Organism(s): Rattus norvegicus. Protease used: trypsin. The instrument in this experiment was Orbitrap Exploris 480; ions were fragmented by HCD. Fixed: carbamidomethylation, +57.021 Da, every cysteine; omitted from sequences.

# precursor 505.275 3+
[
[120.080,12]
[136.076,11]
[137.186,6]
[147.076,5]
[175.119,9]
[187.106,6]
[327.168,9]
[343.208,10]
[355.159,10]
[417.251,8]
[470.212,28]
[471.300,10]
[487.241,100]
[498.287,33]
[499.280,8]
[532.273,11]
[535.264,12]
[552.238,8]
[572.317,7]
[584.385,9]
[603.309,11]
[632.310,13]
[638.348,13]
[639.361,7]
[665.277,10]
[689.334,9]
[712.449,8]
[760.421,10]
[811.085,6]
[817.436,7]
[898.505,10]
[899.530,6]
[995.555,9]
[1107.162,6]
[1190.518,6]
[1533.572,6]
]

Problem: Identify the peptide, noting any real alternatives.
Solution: QSGVFPGEQIKPAR
Confidence in the match: confident, 99%
Could also be: none

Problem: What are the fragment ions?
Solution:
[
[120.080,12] imm. F
[136.076,11] ?
[137.186,6] ?
[147.076,5] ?
[175.119,9] y1
[187.106,6] ?
[327.168,9] ?
[343.208,10] y3
[355.159,10] b4-NH3
[417.251,8] ?
[470.212,28] ?
[471.300,10] y4
[487.241,100] ?
[498.287,33] y9++
[499.280,8] precursor-H2O+++
[532.273,11] ?
[535.264,12] ?
[552.238,8] ?
[572.317,7] ?
[584.385,9] y5
[603.309,11] ?
[632.310,13] ?
[638.348,13] ?
[639.361,7] ?
[665.277,10] ?
[689.334,9] ?
[712.449,8] y6
[760.421,10] ?
[811.085,6] ?
[817.436,7] ?
[898.505,10] y8
[899.530,6] ?
[995.555,9] y9
[1107.162,6] ?
[1190.518,6] ?
[1533.572,6] ?
]

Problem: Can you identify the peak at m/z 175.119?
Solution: The peak at m/z 175.119 is assigned to y1, which represents the last residue (R), charge 1+.